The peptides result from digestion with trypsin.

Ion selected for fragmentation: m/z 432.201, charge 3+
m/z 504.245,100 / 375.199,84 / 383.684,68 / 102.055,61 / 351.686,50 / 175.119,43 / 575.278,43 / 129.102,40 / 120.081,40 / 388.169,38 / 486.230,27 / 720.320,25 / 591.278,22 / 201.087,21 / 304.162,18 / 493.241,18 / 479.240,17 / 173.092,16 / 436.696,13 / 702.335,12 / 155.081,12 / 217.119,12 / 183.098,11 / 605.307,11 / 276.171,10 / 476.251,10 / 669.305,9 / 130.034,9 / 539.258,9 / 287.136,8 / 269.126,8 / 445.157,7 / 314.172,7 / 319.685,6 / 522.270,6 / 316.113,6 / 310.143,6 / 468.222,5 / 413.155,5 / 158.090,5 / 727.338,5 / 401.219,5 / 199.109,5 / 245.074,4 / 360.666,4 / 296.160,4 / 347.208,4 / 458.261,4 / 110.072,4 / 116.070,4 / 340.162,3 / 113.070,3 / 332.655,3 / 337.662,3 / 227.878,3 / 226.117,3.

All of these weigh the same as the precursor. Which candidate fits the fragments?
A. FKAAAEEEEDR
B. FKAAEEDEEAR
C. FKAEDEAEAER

Chosen: C (FKAEDEAEAER).

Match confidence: 0.99
Explained peaks: 102.055 is imm(E), 120.081 is imm(F), 158.090 is y1-NH3, 173.092 is int AE-CO, 175.119 is y1, 201.087 is int AE, 276.171 is b2, 287.136 is y2-NH3, 304.162 is y2, 316.113 is int AED, 347.208 is b3, 360.666 is b6²⁺, 375.199 is y3, 445.157 is int AEDE, 476.251 is b4, 486.230 is y4-H2O, 504.245 is y4, 575.278 is y5, 591.278 is b5, 720.320 is b6